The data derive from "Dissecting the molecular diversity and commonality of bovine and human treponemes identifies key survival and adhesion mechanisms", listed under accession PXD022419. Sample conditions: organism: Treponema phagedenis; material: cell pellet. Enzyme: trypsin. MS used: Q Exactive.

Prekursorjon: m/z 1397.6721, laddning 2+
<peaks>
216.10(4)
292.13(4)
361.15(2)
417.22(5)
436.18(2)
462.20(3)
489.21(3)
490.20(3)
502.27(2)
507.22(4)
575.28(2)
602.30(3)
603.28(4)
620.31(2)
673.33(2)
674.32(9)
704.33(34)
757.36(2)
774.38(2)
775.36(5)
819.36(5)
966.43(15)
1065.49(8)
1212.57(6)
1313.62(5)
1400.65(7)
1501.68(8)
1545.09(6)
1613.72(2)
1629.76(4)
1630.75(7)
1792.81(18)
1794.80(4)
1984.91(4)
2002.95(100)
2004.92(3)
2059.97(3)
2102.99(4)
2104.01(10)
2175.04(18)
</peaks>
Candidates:
1. NTYGALATPIYQTSTFVFDSAEQGGR: 0.99
Mods: none; Formula: C124H184N32O42; Intensity explained: 88%; Backbone bonds with an ion: 17 of 25; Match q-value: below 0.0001; Order not fixed by the main ion series: N1-T2, Y3-G4, P9-I10, S20-E22, Q23-R26
What each peak is:
m/z 216.10: b2
m/z 292.13: internal YQ
m/z 361.15: b3-H2O
m/z 417.22: y4
m/z 436.18: b4
m/z 489.21: b5-H2O
m/z 490.20: b5-NH3
m/z 502.27: internal PIYQ
m/z 507.22: b5
m/z 602.30: b6-H2O
m/z 603.28: b6-NH3
m/z 620.31: b6
m/z 673.33: b7-H2O
m/z 674.32: b7-NH3
m/z 704.33: y7
m/z 774.38: b8-H2O
m/z 775.36: b8-NH3
m/z 819.36: y8
m/z 966.43: y9
m/z 1065.49: y10
m/z 1212.57: y11
m/z 1313.62: y12
m/z 1400.65: y13
m/z 1501.68: y14
m/z 1629.76: y15
m/z 1792.81: y16
m/z 2002.95: y18
m/z 2104.01: y19
m/z 2175.04: y20